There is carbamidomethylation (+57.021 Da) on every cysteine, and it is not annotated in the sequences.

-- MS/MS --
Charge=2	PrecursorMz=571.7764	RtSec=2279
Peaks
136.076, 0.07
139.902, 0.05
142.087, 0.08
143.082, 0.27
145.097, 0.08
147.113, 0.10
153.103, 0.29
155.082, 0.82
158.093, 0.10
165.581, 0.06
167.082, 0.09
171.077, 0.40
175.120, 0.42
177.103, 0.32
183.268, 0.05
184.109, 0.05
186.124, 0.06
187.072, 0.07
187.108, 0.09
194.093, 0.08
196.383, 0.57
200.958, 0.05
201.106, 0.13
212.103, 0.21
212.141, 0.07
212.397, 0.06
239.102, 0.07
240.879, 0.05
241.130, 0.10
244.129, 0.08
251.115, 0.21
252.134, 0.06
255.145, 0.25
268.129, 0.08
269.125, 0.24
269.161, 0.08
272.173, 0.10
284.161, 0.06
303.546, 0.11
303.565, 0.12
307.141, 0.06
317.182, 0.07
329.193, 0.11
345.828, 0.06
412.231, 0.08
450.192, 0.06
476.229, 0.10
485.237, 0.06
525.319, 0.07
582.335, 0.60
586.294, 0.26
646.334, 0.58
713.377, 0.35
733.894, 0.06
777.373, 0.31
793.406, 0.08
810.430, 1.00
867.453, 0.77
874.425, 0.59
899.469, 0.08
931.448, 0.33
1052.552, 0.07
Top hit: GGPGPMGLM(+15.99)GPR - very strong
Mods: oxidation on M9 | Elemental formula: C47H79N15O14S2 | Calculated monoisotopic mass: 1141.5372 Da | Precursor error: +0.9 ppm | Precursor neutral mass: 1141.538 Da | Peptide ends: one end was not made by the enzyme
Peak annotations:
ion	m/z
y1	175.12
y2	272.17
y3	329.19
y4	476.23
y6	646.33
y7	777.37
y8	874.43
y9	931.45
b3	212.10
b4	269.13
y1-NH3	158.09
y2-NH3	255.15
y4-CH4SO	412.23
y6-CH4SO	582.34
y7-CH4SO	713.38
y8-CH4SO	810.43
y9-CH4SO	867.45
b3-H2O	194.09
b4-H2O	251.12
a3	184.11
a4	241.13
int PGP	252.13

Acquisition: The sample was taken from Equus caballus. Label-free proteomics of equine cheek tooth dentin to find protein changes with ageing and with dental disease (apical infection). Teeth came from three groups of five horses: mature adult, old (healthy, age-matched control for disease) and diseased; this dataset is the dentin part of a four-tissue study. Dentin powder decalcified with EDTA, then guanidine hydrochloride extraction, dialysis, trypsin digestion, C18 ZipTip desalting; nano-LC C18 90 min gradient, Q Exactive HF DDA top16 HCD, label-free quantification. Experimental condition: material: dentin. Proteins were subjected to digestion with trypsin. The mass spectrometer used for acquisition was Q Exactive HF.